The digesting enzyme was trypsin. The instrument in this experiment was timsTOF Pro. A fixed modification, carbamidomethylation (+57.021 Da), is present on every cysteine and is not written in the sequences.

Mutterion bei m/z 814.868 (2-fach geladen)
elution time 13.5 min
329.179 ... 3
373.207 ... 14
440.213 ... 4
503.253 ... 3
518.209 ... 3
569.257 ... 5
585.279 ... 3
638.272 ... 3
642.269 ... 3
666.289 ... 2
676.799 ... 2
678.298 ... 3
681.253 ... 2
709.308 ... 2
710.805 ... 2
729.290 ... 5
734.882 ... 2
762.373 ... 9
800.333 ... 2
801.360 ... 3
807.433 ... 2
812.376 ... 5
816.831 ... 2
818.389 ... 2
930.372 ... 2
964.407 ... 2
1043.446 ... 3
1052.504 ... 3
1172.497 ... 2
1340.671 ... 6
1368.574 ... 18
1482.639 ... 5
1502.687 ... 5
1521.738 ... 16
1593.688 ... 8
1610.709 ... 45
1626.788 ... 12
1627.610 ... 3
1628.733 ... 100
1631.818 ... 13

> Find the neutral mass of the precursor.
1627.721 Da, where the mass equals 2 times (m/z − 1.00728).

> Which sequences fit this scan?
1. QTVQECAFYEPEK	high

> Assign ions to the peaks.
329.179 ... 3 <b3>
373.207 ... 14 <y3>
440.213 ... 4 <b4-NH3>
503.253 ... 3 <?>
518.209 ... 3 <?>
569.257 ... 5 <b5-NH3>
585.279 ... 3 <?>
638.272 ... 3 <?>
642.269 ... 3 <y10-NH3^2>
666.289 ... 2 <?>
676.799 ... 2 <?>
678.298 ... 3 <?>
681.253 ... 2 <?>
709.308 ... 2 <?>
710.805 ... 2 <?>
729.290 ... 5 <b6-NH3>
734.882 ... 2 <?>
762.373 ... 9 <?>
800.333 ... 2 <b7-NH3>
801.360 ... 3 <?>
807.433 ... 2 <?>
812.376 ... 5 <y6>
816.831 ... 2 <?>
818.389 ... 2 <?>
930.372 ... 2 <?>
964.407 ... 2 <b8>
1043.446 ... 3 <y8>
1052.504 ... 3 <?>
1172.497 ... 2 <y9>
1340.671 ... 6 <?>
1368.574 ... 18 <?>
1482.639 ... 5 <b12>
1502.687 ... 5 <?>
1521.738 ... 16 <?>
1593.688 ... 8 <?>
1610.709 ... 45 <?>
1626.788 ... 12 <?>
1627.610 ... 3 <?>
1628.733 ... 100 <?>
1631.818 ... 13 <?>

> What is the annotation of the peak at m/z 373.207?
m/z 373.207 is identified as y3, representing the last 3 residues (PEK), charge 1+.

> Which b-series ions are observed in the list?
b3, b8 and b12.